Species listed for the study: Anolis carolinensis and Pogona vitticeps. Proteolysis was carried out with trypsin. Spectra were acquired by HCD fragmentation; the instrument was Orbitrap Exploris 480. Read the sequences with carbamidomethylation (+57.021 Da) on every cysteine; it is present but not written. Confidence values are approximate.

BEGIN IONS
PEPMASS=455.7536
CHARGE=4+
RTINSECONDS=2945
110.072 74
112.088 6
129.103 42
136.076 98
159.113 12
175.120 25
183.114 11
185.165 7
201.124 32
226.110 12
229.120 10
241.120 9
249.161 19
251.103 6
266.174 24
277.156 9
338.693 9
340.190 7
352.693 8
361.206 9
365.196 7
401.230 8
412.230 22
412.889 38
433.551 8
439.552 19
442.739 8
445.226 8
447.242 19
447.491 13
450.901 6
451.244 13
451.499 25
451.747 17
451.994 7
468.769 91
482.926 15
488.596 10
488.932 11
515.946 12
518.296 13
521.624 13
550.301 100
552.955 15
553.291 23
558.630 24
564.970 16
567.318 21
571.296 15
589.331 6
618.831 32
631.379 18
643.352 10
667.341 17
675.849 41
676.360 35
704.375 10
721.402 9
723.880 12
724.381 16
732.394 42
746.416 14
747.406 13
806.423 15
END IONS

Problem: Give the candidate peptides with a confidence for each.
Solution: {"KEVLNHYLYEISRR": 0.99}

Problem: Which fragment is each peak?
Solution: 175.12 y1 +R, 266.17 y4 2+ +ISR, 412.23 y6 2+ +YE, 468.77 y7 2+ +L, 550.30 y8 2+ +Y, 618.83 y9 2+ +H, 412.89 y9 3+, 675.85 y10 2+ +N, 450.90 y10 3+, 732.39 y11 2+ +L, 488.60 y11 3+, 521.62 y12 3+ +V, 721.40 b6, 361.21 b6 2+, 442.74 b7 2+ +Y, 401.23 y3-NH3, 643.35 y5-NH3, 806.42 y6-NH3, 667.34 y10-NH3 2+, 723.88 y11-NH3 2+, 241.12 b2-NH3, 340.19 b3-NH3, 567.32 b5-NH3, 704.38 b6-NH3, 352.69 b6-NH3 2+, 451.24 precursor-H2O 4+, 451.50 precursor-NH3 4+, 183.11 IS-H2O internal, 201.12 IS internal, 229.12 EV internal, 249.16 YL-CO internal, 277.16 YL internal, 365.20 LNH internal, 110.07 immonium H, 112.09 immonium R-NH3, 136.08 immonium Y, 451.75 precursor-NH3 4+ iso1, 451.99 precursor-NH3 4+ iso2, 488.93 y11 3+ iso1, 724.38 y11-NH3 2+ iso1

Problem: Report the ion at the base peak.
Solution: At m/z 550.301: y8 2+, corresponding to the last 8 residues (YLYEISRR), charge 2+.

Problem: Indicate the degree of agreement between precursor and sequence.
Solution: The error is +6.2 ppm, given a calculated m/z of 455.7508.